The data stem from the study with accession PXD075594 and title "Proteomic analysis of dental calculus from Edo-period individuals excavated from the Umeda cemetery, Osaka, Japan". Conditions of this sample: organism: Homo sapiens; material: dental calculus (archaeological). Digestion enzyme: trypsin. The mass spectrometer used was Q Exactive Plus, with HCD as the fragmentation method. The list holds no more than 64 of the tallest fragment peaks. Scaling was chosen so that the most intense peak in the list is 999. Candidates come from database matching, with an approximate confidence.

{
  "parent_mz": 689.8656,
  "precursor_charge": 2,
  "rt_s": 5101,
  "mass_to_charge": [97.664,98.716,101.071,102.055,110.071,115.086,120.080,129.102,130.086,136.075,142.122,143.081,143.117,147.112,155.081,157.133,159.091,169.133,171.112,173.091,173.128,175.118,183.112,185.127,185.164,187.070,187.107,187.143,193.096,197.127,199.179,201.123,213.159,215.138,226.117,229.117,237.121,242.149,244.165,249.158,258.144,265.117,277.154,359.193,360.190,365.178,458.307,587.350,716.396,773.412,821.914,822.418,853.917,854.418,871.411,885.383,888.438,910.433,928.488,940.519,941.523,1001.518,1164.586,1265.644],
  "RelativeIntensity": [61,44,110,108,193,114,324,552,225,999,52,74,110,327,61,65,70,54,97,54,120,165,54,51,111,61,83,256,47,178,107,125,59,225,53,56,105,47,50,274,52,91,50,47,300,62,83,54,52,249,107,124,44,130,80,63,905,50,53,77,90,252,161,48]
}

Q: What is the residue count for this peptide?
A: The peptide is 12 residues long.

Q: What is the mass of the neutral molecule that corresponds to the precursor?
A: Result 1377.717 Da; calc: (m/z − 1.00728) × 2.

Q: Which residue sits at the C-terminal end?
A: R, that is, arginine.

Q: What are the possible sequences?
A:
* ITYIDGEQ(deam)GILR (prob. 0.99)

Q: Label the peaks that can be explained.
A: {"immonium E": 102.055, "immonium Y": 136.075, "internal GI-CO": 143.117, "internal GI": 171.112, "y1": 175.118, "internal GE": 187.070, "a2": 187.143, "b2-H2O": 197.127, "internal ID-CO": 201.123, "b2": 215.138, "internal ID": 229.117, "internal TY-CO": 237.121, "internal YI-CO": 249.158, "internal TY": 265.117, "internal YI": 277.154, "b3-H2O": 360.190, "y4": 458.307, "y5": 587.350, "y6": 716.396, "y7": 773.412, "y8-NH3": 871.411, "y8": 888.438, "y9": 1001.518, "y10": 1164.586, "y11": 1265.644}

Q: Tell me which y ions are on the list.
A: y1, y4, y5, y6, y7, y8, y9, y10 and y11.

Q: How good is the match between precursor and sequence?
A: Referenced to the computed m/z of 689.8643, the error is +1.9 ppm.